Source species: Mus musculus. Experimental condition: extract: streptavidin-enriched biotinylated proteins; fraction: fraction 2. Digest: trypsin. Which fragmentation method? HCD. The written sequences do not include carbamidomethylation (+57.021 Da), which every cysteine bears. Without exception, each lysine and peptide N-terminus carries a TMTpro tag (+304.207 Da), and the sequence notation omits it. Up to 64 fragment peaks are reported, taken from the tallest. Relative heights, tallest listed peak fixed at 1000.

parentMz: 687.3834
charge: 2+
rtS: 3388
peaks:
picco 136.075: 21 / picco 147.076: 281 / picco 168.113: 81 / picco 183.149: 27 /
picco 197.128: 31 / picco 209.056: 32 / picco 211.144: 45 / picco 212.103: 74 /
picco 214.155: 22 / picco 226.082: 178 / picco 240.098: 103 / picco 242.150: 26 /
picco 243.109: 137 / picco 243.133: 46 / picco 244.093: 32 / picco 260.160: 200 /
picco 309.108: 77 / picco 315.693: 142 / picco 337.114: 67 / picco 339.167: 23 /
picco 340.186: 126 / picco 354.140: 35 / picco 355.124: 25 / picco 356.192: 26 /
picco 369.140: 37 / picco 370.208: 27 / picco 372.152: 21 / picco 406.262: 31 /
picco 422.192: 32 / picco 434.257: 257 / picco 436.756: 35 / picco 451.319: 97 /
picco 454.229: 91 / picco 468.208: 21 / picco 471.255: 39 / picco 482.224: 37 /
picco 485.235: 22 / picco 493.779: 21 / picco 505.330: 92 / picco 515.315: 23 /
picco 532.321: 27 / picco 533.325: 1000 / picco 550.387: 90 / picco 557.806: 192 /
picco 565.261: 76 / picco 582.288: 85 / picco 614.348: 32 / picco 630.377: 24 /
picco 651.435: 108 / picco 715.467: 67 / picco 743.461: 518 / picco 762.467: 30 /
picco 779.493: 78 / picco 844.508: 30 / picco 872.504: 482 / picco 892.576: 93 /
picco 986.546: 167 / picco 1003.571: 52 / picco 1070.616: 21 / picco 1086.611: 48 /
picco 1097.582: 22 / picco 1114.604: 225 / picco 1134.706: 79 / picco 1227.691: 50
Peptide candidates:
- EVPLENQLQ: 99%
Mods: only the fixed ones
Chemical formula: C54[13C]7H101N13[15N]2O20
Calculated mass: 1372.7523 Da
Error: -0.0 ppm
Explained intensity: 71%
Cleavages seen: 8 of 8
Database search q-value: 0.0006
Protein match: Serine--tRNA ligase, cytoplasmic (Sars1, P26638)
Location: 497-505
Protein's organism: Mus musculus
Peptide ends: one end was not made by the enzyme
Stretches of unproven order: none
Peak labels:
mz,ion
147.076,y1
183.149,internal PL-28
197.128,internal VP
211.144,internal PL
226.082,internal EN-18
242.150,y2-18
243.109,internal NQ
243.133,y2-17
244.093,internal EN
260.160,y2
340.186,internal PLE
354.140,internal ENQ-18
356.192,internal NQL
370.208,y3-18
372.152,internal ENQ
406.262,a1
434.257,b1
454.229,internal PLEN
485.235,y4-17
505.330,a2
515.315,b2-18
533.325,b2
582.288,internal PLENQ
630.377,b3
715.467,a4
743.461,b4
844.508,a5
872.504,b5
986.546,b6
1086.611,a7
1097.582,b7-17
1114.604,b7
1227.691,b8